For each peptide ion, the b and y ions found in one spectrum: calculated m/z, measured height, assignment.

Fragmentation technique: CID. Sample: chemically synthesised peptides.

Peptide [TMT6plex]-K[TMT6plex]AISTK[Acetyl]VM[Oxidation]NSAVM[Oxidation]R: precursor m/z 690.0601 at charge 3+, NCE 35
294.218 [3.0] [b1++]
322.154 [4.0] [y2+]
329.736 [14.0] [b2++]
386.278 [31.0] [b3++]
421.223 [4.0] [y3+]
429.794 [8.0] [b4++]
470.223 [5.0] [y8++]
480.318 [13.0] [b5++]
492.260 [4.0] [y4+]
555.276 [3.0] [y9++]
565.371 [71.0] [b6++]
579.292 [8.0] [y5+]
587.428 [6.0] [b1+]
605.800 [7.0] [y10++]
614.905 [65.0] [b7++]
649.316 [8.0] [y11++]
658.465 [100.0] [b2+]
693.335 [3.0] [y6+]
705.858 [2.0] [y12++]
745.444 [9.0] [b9++]
771.549 [11.0] [b3+]
788.960 [11.0] [b10++]
824.479 [15.0] [b11++]
840.370 [17.0] [y7+]
858.581 [6.0] [b4+]
874.013 [58.0] [b12++]
939.439 [11.0] [y8+]
947.531 [16.0] [b13++]
959.629 [5.0] [b5+]
1109.544 [2.0] [y9+]
1129.734 [4.0] [b6+]
1210.592 [2.0] [y10+]
1228.803 [3.0] [b7+]
1297.624 [4.0] [y11+]

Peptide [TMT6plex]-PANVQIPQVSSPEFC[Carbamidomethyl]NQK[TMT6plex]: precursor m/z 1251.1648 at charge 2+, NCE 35
376.276 [1.0] [y1+]
398.260 [3.0] [b2+]
504.334 [1.0] [y2+]
512.303 [15.0] [b3+]
611.371 [17.0] [b4+]
618.377 [3.0] [y3+]
712.856 [2.0] [y10++]
739.430 [64.0] [b5+]
778.408 [5.0] [y4+]
825.411 [4.0] [y12++]
852.514 [68.0] [b6+]
925.476 [9.0] [y5+]
1054.519 [1.0] [y6+]
1077.625 [7.0] [b8+]
1151.572 [26.0] [y7+]
1176.694 [11.0] [b9+]
1238.604 [4.0] [y8+]
1263.726 [3.0] [b10+]
1325.636 [24.0] [y9+]
1350.758 [6.0] [b11+]
1424.704 [8.0] [y10+]
1552.763 [2.0] [y11+]
1576.853 [3.0] [b13+]
1649.815 [100.0] [y12+]
1723.922 [1.0] [b14+]
1762.900 [9.0] [y13+]
1890.958 [4.0] [y14+]
1990.026 [2.0] [y15+]

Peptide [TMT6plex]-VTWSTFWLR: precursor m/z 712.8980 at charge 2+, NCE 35
288.203 [4.0] [y2+]
329.239 [40.0] [b1+]
430.286 [24.0] [b2+]
474.282 [8.0] [y3+]
548.782 [6.0] [y8++]
616.366 [12.0] [b3+]
621.351 [9.0] [y4+]
703.398 [31.0] [b4+]
722.398 [5.0] [y5+]
804.445 [28.0] [b5+]
809.430 [29.0] [y6+]
951.514 [62.0] [b6+]
995.510 [35.0] [y7+]
1096.557 [100.0] [y8+]
1137.593 [34.0] [b7+]
1250.677 [24.0] [b8+]

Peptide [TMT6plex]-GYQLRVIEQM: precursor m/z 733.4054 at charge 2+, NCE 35
278.117 [2.1] [y2+]
287.192 [3.2] [b1+]
424.253 [18.3] [b5++]
444.752 [1.1] [y7++]
450.255 [5.4] [b2+]
473.787 [3.2] [b6++]
530.329 [15.1] [b7++]
578.314 [19.4] [b3+]
594.851 [100.0] [b8++]
619.312 [2.1] [y5+]
658.880 [96.8] [b9++]
691.398 [10.8] [b4+]
775.413 [5.4] [y6+]
847.499 [4.3] [b5+]
888.497 [7.5] [y7+]
946.567 [3.2] [b6+]
1016.556 [7.5] [y8+]
1059.651 [8.6] [b7+]
1179.619 [7.5] [y9+]
1188.694 [8.6] [b8+]

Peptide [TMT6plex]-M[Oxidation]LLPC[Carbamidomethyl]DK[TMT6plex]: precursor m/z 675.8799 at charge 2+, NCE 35
376.276 [57.1] [y1+]
377.206 [19.0] [b1+]
490.290 [14.3] [b2+]
491.303 [4.8] [y2+]
603.374 [38.1] [b3+]
748.386 [100.0] [y4+]
861.470 [19.0] [y5+]
974.554 [14.3] [y6+]
975.484 [33.3] [b6+]

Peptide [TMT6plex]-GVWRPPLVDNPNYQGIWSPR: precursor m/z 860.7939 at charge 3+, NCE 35
329.687 [11.5] [y5++]
358.198 [7.7] [y6++]
359.204 [7.7] [y3+]
364.724 [3.8] [b4++]
386.260 [11.5] [b2+]
545.283 [3.8] [y4+]
560.780 [3.8] [y9++]
567.853 [7.7] [b8++]
572.339 [7.7] [b3+]
658.367 [7.7] [y5+]
682.388 [26.9] [b10++]
715.389 [23.1] [y6+]
728.440 [15.4] [b4+]
730.914 [11.5] [b11++]
773.376 [7.7] [y13++]
787.936 [23.1] [b12++]
825.493 [7.7] [b5+]
829.918 [23.1] [y14++]
843.447 [26.9] [y7+]
869.467 [11.5] [b13++]
926.971 [7.7] [y16++]
962.007 [23.1] [b15++]
1005.021 [11.5] [y17++]
1006.510 [15.4] [y8+]
1098.061 [11.5] [y18++]
1120.553 [11.5] [y9+]
1134.698 [3.8] [b8+]
1147.595 [7.7] [y19++]
1155.105 [7.7] [b18++]
1203.631 [11.5] [b19++]
1217.606 [34.6] [y10+]
1249.725 [19.2] [b9+]
1331.649 [100.0] [y11+]
1363.768 [11.5] [b10+]
1446.676 [7.7] [y12+]
1545.745 [3.8] [y13+]
1852.934 [3.8] [y16+]

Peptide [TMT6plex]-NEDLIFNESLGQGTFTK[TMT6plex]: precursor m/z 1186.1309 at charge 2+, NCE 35
344.213 [2.0] [b1+]
376.276 [11.0] [y1+]
473.256 [10.0] [b2+]
477.323 [12.0] [y2+]
588.283 [100.0] [b3+]
624.392 [11.0] [y3+]
701.367 [48.0] [b4+]
725.440 [8.0] [y4+]
782.461 [28.0] [y5+]
814.451 [57.0] [b5+]
892.493 [4.0] [y14++]
910.520 [7.0] [y6+]
950.007 [4.0] [y15++]
961.519 [30.0] [b6+]
967.541 [51.0] [y7+]
1014.528 [2.0] [y16++]
1075.562 [19.0] [b7+]
1080.625 [19.0] [y8+]
1167.657 [32.0] [y9+]
1204.605 [19.0] [b8+]
1291.637 [15.0] [b9+]
1296.700 [13.0] [y10+]
1404.721 [14.0] [b10+]
1410.743 [29.0] [y11+]
1461.742 [6.0] [b11+]
1557.811 [41.0] [y12+]
1589.801 [15.0] [b12+]
1646.822 [2.0] [b13+]
1670.895 [13.0] [y13+]
1747.870 [5.0] [b14+]
1783.979 [26.0] [y14+]
1894.938 [2.0] [b15+]
1899.006 [5.0] [y15+]
1995.986 [3.0] [b16+]

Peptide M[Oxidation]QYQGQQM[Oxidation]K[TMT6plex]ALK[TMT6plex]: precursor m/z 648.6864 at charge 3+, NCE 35
276.101 [12.9] [b2+]
376.276 [25.9] [y1+]
439.165 [16.5] [b3+]
459.331 [18.8] [y4++]
489.360 [22.4] [y2+]
532.849 [27.1] [y5++]
560.397 [18.8] [y3+]
567.223 [12.9] [b4+]
596.878 [30.6] [y6++]
624.245 [4.7] [b5+]
660.907 [10.6] [y7++]
689.418 [92.9] [y8++]
692.831 [12.9] [b9++]
728.350 [16.5] [b10++]
752.303 [4.7] [b6+]
753.447 [65.9] [y9++]
784.892 [15.3] [b11++]
834.979 [100.0] [y10++]
880.362 [3.5] [b7+]
899.008 [2.4] [y11++]